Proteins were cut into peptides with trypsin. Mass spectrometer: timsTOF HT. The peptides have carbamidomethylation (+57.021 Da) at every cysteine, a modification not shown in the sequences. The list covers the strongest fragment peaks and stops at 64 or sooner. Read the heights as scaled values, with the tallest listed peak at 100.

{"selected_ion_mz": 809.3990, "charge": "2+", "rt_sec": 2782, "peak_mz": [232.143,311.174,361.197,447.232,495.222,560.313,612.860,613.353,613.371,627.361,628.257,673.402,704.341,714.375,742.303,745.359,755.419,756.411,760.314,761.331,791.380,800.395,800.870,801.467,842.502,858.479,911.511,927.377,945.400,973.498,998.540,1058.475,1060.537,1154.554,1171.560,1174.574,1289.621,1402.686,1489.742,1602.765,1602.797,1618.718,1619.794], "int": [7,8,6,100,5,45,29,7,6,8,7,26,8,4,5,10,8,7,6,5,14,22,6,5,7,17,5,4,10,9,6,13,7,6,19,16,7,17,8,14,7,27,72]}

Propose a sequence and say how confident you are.
GASLDNSDGQLISQGR (firm, 99%)

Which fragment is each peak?
y2+ (232.143), y4+ (447.232), y5+ (560.313), y6+ (673.402), y7+ (801.467), y8+ (858.479), y9+ (973.498), y10+ (1060.537), y11+ (1174.574), y12+ (1289.621), y13+ (1402.686), y14+ (1489.742), y14++ (745.359), b8+ (760.314), b10+ (945.400), b11+ (1058.475), b12+ (1171.560), b4-H2O+ (311.174), b7-NH3+ (628.257), b8-H2O+ (742.303), b10-H2O+ (927.377), b12-NH3+ (1154.554), p-H2O++ (800.395), p-NH3++ (800.870)

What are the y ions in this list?
y2, y4, y5, y6, y7, y8, y9, y10, y11, y12, y13 and y14.

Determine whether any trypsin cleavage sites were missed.
Zero missed sites.

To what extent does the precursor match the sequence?
The m/z should be 809.3950 in theory, so the error is +5.0 ppm.